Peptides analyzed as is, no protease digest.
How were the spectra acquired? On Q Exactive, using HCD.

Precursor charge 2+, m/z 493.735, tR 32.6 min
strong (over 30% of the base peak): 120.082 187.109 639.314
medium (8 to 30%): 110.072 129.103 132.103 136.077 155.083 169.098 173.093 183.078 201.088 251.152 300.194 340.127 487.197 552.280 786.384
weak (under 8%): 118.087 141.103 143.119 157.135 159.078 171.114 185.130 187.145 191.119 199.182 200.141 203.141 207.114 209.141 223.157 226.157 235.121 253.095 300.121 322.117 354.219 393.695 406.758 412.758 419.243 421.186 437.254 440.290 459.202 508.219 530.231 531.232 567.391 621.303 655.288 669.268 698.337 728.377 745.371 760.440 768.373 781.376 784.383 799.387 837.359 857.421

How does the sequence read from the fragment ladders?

Precursor record: m/z 493.735 | charge 2+ | neutral mass 985.455 Da.

y ladder, read from the C-terminal end, beginning with water plus a proton (19.018):
y1 132.103: +113.085 = L/I
y2 203.141: +71.038 = A
y3 300.194: +97.053 = P
y4 437.254: +137.060 = H
y5 552.280: +115.026 = D
y6 639.314: +87.034 = S
y7 786.384: +147.070 = F
y8 857.421: +71.037 = A
End of the y ladder to MH+: 129.04 = E

The spectrum is assigned to EAFSDHPAI, calculated mass 985.451 Da. The steps do not tell L from I, so the letters chosen there are not shown by the ladders.

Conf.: 99%
Peak identities: 120.082 is immonium F, 639.314 is y6, 173.093 is a2, 300.194 is y3, 110.072 is immonium H, 786.384 is y7, 340.127 is internal SDH, 183.078 is b2-H2O, 132.103 is y1, 201.088 is b2, 487.197 is internal FSDH, 552.280 is y5, 169.098 is internal PA, 837.359 is b8-H2O, 393.695 is y7(2+), 669.268 is b6-H2O, 621.303 is y6-H2O, 437.254 is y4, 253.095 is internal DH, 235.121 is internal HP, 322.117 is internal SDH-H2O, 419.243 is y4-H2O, 141.103 is internal PA-CO, 185.130 is y2-H2O, 421.186 is internal DHPA, 857.421 is y8, 203.141 is y2, 768.373 is y7-H2O